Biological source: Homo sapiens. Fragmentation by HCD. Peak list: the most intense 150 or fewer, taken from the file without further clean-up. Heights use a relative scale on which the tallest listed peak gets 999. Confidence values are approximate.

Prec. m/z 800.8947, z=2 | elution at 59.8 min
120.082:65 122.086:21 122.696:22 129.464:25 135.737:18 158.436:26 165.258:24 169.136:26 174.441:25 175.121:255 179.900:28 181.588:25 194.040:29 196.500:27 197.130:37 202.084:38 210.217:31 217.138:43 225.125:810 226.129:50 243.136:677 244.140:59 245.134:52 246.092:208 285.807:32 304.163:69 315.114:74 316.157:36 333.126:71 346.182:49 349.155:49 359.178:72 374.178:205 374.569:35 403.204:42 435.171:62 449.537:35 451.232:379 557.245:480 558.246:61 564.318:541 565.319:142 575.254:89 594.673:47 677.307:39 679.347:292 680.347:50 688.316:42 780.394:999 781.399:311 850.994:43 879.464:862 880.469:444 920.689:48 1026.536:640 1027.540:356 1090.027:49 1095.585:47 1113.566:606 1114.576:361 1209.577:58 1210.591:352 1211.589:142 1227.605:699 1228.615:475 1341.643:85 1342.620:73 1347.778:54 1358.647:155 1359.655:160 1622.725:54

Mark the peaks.
175.121 y1 +R, 304.163 y2 +E, 451.232 y3 +F, 564.318 y4 +I, 679.347 y5 +D, 780.394 y6 +T, 879.464 y7 +V, 1026.536 y8 +F, 1113.566 y9 +S, 1227.605 y10 +N, 1358.647 y11 +M, 243.136 b2 +(+42.01)-SI, 374.178 b3 +M, 575.254 b5 +NS, 1210.591 y10-NH3, 225.125 b2-H2O, 557.245 b5-H2O, 346.182 a3, 202.084 int NS, 217.138 int IM-CO, 245.134 int IM, 246.092 int MN, 315.114 int MNS-H2O, 333.126 int MNS, 349.155 int NSF, 359.178 int IMN, 120.082 imm(F), 226.129 b2-H2O iso1, 244.140 b2 iso1, 558.246 b5-H2O iso1, 565.319 y4 iso1, 680.347 y5 iso1, 781.399 y6 iso1, 880.469 y7 iso1, 1027.540 y8 iso1, 1114.576 y9 iso1, 1211.589 y10-NH3 iso1, 1228.615 y10 iso1, 1359.655 y11 iso1

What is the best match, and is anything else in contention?
(+42.01)-SIMNSFVTDIFER, 99%